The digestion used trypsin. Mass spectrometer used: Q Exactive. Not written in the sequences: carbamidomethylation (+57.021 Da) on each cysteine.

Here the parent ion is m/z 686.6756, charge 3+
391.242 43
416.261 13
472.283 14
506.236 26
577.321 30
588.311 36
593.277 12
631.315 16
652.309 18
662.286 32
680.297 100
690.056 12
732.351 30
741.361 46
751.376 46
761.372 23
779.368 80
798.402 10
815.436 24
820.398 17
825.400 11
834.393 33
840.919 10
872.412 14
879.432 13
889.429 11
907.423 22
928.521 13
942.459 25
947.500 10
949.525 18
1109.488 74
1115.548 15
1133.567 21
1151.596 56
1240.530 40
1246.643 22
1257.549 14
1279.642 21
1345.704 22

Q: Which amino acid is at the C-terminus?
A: That is lysine (K).

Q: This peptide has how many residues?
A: Its length is 17 residues.

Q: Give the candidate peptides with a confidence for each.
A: RFSDSSVQSDMKLWPFK
Assignment confidence: 0.99

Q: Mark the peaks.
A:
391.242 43 ?
416.261 13 ?
472.283 14 ?
506.236 26 b4+
577.321 30 y4+
588.311 36 ?
593.277 12 b5+
631.315 16 y10-H2O++
652.309 18 a6+
662.286 32 b6-H2O+
680.297 100 b6+
690.056 12 ?
732.351 30 b13-H2O++
741.361 46 b13++
751.376 46 a7+
761.372 23 b7-H2O+
779.368 80 b7+
798.402 10 ?
815.436 24 ?
820.398 17 ?
825.400 11 b14-H2O++
834.393 33 b14++
840.919 10 ?
872.412 14 ?
879.432 13 a8+
889.429 11 b8-H2O+
907.423 22 b8+
928.521 13 ?
942.459 25 y16-H2O++
947.500 10 ?
949.525 18 y7+
1109.488 74 b10+
1115.548 15 ?
1133.567 21 y9-H2O+
1151.596 56 y9+
1240.530 40 b11+
1246.643 22 ?
1257.549 14 ?
1279.642 21 y10+
1345.704 22 ?

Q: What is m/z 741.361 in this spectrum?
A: Peak at m/z 741.361, assigned b13++: the first 13 residues (RFSDSSVQSDMKL), charge 2+.

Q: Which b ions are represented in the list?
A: b4, b5, b6, b7, b8, b10, b11, b13 and b14.

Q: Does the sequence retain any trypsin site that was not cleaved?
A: Total missed: 2 (after R1 and K12).